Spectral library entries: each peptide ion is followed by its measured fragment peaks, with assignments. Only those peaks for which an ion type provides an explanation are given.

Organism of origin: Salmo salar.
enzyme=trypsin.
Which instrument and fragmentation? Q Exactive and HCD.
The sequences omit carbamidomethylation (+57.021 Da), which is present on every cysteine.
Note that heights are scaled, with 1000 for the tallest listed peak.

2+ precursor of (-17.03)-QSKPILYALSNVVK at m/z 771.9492
101.071 = 51 (Imm-Q)
129.102 = 1000 (y1-H2O)
130.086 = 122 (y1-NH3)
136.076 = 154 (Imm-Y)
147.113 = 249 (y1)
183.149 = 263 (int(PI-CO))
201.124 = 78 (int(LS))
211.144 = 178 (int(PI))
216.135 = 54 (int(SK))
228.170 = 49 (y2-H2O)
246.182 = 172 (y2)
309.155 = 61 (b3-H2O)
324.230 = 95 (int(PIL))
327.166 = 76 (b3)
406.208 = 48 (b4-H2O)
459.293 = 67 (y4)
509.309 = 84 (a5)
519.293 = 56 (b5-H2O)
537.308 = 123 (b5)
546.327 = 86 (y5)
558.328 = 56 (int(PILYA))
649.357 = 50 (b12^2+)
650.384 = 57 (b6)
659.406 = 81 (y6)
730.449 = 164 (y7)
813.448 = 46 (b7)
884.480 = 67 (b8)
893.508 = 269 (y8)
1006.592 = 210 (y9)
1198.639 = 57 (b11)
1216.735 = 164 (y11)
Est. probability: 99%

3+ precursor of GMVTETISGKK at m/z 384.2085
102.055 = 70 (Imm-E)
104.053 = 74 (Imm-M)
129.102 = 697 (y1-H2O)
130.086 = 138 (y1-NH3)
147.112 = 204 (y1)
161.074 = 1000 (a2)
189.069 = 519 (b2)
273.155 = 202 (int(SGK))
275.206 = 91 (y2)
314.133 = 107 (int(TET-H2O))
332.145 = 98 (int(TET))
332.227 = 127 (y3)
372.714 = 116 (y7-H2O^2+)
419.260 = 588 (y4)
432.244 = 184 (y8^2+)
532.342 = 194 (y5)
633.391 = 574 (y6)
744.430 = 108 (y7-H2O)
762.433 = 354 (y7)
863.482 = 346 (y8)
Est. probability: 99%

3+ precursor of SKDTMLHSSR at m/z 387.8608
104.053 = 498 (Imm-M)
110.072 = 722 (Imm-H)
175.119 = 268 (y1)
189.087 = 239 (int(DT-CO))
199.072 = 99 (int(DT-H2O))
216.134 = 127 (b2)
217.082 = 256 (int(DT))
234.620 = 134 (y4-H2O^2+)
243.624 = 807 (y4^2+)
251.150 = 103 (int(LH))
262.151 = 90 (y2)
300.167 = 255 (y5^2+)
330.113 = 269 (int(DTM-H2O))
331.161 = 98 (b3)
348.122 = 104 (int(DTM))
349.182 = 854 (y3)
365.688 = 130 (y6^2+)
416.210 = 146 (y7^2+)
464.718 = 186 (y8-H2O^2+)
468.232 = 95 (y4-H2O)
469.219 = 101 (y4-NH3)
473.726 = 428 (y8^2+)
486.242 = 1000 (y4)
563.245 = 91 (b5)
599.325 = 452 (y5)
730.364 = 126 (y6)
Est. probability: 99%

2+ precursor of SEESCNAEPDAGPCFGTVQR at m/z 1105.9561
133.043 = 120 (Imm-C(cam))
175.119 = 227 (y1)
186.088 = 67 (int(NA))
189.088 = 151 (a2)
199.072 = 59 (b2-H2O)
217.083 = 301 (b2)
248.070 = 155 (int(SC))
275.082 = 128 (int(CN))
303.178 = 185 (y2)
328.114 = 108 (b3-H2O)
346.122 = 283 (b3)
362.113 = 63 (int(SCN))
402.245 = 101 (y3)
415.145 = 93 (b4-H2O)
433.152 = 180 (b4)
503.294 = 88 (y4)
560.316 = 280 (y5)
652.808 = 58 (y12^2+)
707.379 = 129 (y6)
761.245 = 97 (b7-NH3)
778.263 = 124 (b7)
890.287 = 66 (b8-NH3)
907.309 = 60 (b8)
964.468 = 254 (y8)
1021.491 = 387 (y9)
1092.527 = 295 (y10)
1287.570 = 59 (y12-NH3)
1304.608 = 1000 (y12)
1433.644 = 149 (y13)
Est. probability: 99%

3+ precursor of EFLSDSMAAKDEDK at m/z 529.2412
104.053 = 226 (Imm-M)
120.081 = 920 (Imm-F)
129.102 = 655 (y1-H2O)
130.087 = 392 (y1-NH3)
143.082 = 190 (int(AA))
147.113 = 627 (y1)
173.129 = 271 (int(LS-CO))
175.072 = 175 (int(SD-CO))
201.123 = 252 (int(LS))
203.067 = 463 (int(SD))
249.124 = 792 (a2)
259.108 = 245 (b2-H2O)
262.140 = 614 (y2)
272.088 = 239 (int(SDS-H2O))
277.119 = 178 (b2)
290.096 = 486 (int(SDS))
373.172 = 239 (y3-H2O)
388.693 = 168 (y7^2+)
391.184 = 159 (y3)
497.729 = 708 (y9^2+)
506.209 = 301 (y4)
555.245 = 331 (y10^2+)
589.754 = 176 (b11-NH3^2+)
598.760 = 1000 (y11^2+)
634.302 = 251 (y5)
655.294 = 177 (y12^2+)
705.344 = 562 (y6)
776.376 = 609 (y7)
907.410 = 227 (y8)
994.456 = 162 (y9)
Est. probability: 99%